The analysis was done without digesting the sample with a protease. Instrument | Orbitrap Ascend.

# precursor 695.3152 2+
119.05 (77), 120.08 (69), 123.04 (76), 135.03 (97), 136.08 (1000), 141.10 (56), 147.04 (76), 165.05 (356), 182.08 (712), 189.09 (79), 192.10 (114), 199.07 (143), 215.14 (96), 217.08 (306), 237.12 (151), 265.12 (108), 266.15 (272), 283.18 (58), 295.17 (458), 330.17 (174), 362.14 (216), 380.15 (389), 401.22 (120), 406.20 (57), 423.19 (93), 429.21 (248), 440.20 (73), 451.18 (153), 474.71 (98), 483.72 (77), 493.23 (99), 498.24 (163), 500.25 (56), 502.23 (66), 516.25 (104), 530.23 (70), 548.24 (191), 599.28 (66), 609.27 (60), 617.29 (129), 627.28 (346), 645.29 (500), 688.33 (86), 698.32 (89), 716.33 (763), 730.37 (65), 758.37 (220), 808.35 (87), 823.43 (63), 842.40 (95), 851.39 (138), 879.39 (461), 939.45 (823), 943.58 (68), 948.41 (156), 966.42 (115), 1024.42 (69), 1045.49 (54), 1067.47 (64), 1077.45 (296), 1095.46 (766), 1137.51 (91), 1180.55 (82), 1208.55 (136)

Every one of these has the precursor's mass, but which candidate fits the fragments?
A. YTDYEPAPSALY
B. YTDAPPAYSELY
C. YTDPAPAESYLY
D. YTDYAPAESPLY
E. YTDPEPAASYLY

Result: B, YTDAPPAYSELY. b and y ions matched to peaks: 7 for A, 14 for B, 10 for C, 6 for D and 6 for E.

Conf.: firm, 99%
Fragment ions: 182.08 is y1 +Y, 295.17 is y2 +L, 842.40 is y7, 939.45 is y8 +P, 265.12 is b2 +YT, 380.15 is b3 +D, 451.18 is b4 +A, 548.24 is b5 +P, 645.29 is b6 +P, 716.33 is b7 +A, 879.39 is b8 +Y, 966.42 is b9 +S, 1095.46 is b10 +E, 1208.55 is b11 +L, 406.20 is y3-H2O, 493.23 is y4-H2O, 362.14 is b3-H2O, 530.23 is b5-H2O, 627.28 is b6-H2O, 698.32 is b7-H2O, 948.41 is b9-H2O, 1077.45 is b10-H2O, 237.12 is a2, 423.19 is a4, 617.29 is a6, 688.33 is a7, 851.39 is a8, 1067.47 is a10, 1180.55 is a11, 189.09 is int. TD-CO, 199.07 is int. TD-H2O, 217.08 is int. TD, 266.15 is int. APP, 330.17 is int. SEL, 429.21 is int. PPAY, 516.25 is int. PPAYS, 136.08 is imm. Y